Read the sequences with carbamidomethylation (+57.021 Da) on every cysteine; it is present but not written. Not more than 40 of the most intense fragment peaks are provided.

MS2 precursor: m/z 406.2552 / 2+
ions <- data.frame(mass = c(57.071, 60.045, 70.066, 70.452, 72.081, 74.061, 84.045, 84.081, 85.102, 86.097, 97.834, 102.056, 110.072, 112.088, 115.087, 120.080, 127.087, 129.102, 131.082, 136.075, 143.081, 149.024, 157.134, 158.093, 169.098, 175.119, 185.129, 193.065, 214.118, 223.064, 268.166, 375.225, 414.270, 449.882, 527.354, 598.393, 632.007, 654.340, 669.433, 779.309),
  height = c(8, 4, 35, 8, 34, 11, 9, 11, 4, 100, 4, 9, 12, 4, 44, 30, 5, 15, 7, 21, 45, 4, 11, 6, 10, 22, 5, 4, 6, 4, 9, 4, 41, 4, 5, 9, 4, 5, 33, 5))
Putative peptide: AAAALPGLK
P(correct): 98%
PTMs: none | Molecular formula: C37H66N10O10 | Theoretical neutral mass: 810.4963 Da | Intensity explained: 61% | Cleavages seen: 4 of 8 | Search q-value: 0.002 | Observed mass: 810.496 Da | Order not fixed by the main ion series: P6-K9
Fragment assignments: imm(L/I) (86.097), b2 (143.081), a2 (115.087), y4 (414.270), imm(P) (70.066), y7 (669.433), y1-18 (129.102), imm(K-17) (84.081), int. AL-28 (157.134), y6 (598.393), int. LPG (268.166), b3 (214.118), y5 (527.354), int. AL (185.129)

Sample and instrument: Derived from Pseudomonas aeruginosa BWHPSA046. Conditions of this sample: strain: PAO1; material: total cell lysate; extract: streptavidin enrichment of desthiobiotin-clicked proteins. Cleavage enzyme: trypsin. MS/MS acquired on Q Exactive Plus. Where isotope peaks gave a fragment's charge, it was converted to its singly charged m/z.